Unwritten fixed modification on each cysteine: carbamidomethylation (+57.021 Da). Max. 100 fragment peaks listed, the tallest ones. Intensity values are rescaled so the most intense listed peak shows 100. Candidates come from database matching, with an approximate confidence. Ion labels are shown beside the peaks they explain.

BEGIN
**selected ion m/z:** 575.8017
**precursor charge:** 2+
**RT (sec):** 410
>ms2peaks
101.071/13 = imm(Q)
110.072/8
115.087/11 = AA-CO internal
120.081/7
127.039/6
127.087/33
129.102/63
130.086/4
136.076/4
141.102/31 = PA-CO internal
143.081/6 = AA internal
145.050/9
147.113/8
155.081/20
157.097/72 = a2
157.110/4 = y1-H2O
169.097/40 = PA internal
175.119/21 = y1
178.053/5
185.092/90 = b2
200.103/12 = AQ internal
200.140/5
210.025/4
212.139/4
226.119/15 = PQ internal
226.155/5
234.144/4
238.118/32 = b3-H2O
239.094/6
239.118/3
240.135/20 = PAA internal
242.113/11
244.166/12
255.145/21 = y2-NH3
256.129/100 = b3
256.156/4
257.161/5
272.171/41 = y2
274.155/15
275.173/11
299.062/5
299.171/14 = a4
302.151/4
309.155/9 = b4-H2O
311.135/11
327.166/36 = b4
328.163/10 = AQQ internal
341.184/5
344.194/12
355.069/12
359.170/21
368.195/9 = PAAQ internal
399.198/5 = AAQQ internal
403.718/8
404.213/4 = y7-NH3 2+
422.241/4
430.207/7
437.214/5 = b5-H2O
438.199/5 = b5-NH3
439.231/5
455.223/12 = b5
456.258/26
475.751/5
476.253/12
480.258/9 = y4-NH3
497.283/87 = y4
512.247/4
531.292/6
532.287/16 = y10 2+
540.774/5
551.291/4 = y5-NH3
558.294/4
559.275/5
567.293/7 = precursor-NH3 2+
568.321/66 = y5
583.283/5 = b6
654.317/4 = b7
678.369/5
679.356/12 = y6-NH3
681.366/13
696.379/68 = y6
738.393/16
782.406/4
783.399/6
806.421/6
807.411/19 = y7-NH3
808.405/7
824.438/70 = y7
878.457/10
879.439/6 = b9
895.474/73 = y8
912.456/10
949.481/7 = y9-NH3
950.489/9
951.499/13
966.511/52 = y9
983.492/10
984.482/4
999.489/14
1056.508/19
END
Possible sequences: {"SPAAQQAPQPR": "high, 99%"}
PTMs: none
Formula: C48H79N17O16
Calculated mass: 1149.5891 Da
Mass error: -0.2 ppm
Explained intensity: 67%
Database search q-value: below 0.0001
Protein: Uncharacterized protein (CHLRE_12g555378v5, A0A2K3D742)
Stretches of unproven order: P8-Q9

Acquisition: Source species: Chlamydomonas reinhardtii. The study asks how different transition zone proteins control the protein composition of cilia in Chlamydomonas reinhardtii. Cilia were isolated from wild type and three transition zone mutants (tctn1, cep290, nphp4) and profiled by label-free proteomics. The peptides result from digestion with trypsin. Measured on Q Exactive HF (HCD).